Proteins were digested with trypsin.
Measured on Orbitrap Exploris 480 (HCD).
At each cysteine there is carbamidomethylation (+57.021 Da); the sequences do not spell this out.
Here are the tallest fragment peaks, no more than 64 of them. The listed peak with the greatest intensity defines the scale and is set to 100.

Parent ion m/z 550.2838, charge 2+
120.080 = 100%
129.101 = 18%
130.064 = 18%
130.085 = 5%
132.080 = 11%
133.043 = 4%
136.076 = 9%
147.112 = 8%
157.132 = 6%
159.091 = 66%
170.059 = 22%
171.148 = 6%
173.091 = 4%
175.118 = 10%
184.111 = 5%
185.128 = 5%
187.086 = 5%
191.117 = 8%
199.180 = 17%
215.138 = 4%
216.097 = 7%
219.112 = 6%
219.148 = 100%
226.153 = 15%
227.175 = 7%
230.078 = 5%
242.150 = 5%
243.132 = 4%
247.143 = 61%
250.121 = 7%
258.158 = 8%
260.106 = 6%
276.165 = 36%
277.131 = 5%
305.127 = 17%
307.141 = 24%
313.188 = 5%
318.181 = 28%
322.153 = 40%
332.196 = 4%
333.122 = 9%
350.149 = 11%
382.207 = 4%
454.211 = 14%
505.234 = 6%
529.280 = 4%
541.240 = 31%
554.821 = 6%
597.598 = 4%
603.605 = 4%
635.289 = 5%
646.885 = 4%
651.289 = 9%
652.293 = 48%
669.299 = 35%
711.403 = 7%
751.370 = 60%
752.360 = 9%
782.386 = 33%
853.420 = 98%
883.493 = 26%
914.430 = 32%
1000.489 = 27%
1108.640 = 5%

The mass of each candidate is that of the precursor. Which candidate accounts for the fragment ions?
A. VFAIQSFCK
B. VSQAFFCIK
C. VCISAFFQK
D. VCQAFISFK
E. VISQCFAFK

(A)
Matched b and y ions stand at 10 for A, 2 for B, 3 for C, 3 for D and 2 for E.

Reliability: 99%
Peak labels: y1 +K = 147.112 | y2 +C = 307.141 | y3 +F = 454.211 | y4 +S = 541.240 | y5 +Q = 669.299 | y6 +I = 782.386 | y7 +A = 853.420 | y8 +F = 1000.489 | b2 +VF = 247.143 | b3 +A = 318.181 | y1-H2O = 129.101 | y1-NH3 = 130.085 | y5-H2O = 651.289 | a2 = 219.148 | int AI-CO = 157.132 | int AI = 185.128 | int FA-CO = 191.117 | int QS = 216.097 | int FA = 219.112 | int IQ = 242.150 | int AIQ = 313.188 | int FAI = 332.196 | imm(F) = 120.080 | imm(C(cam)) = 133.043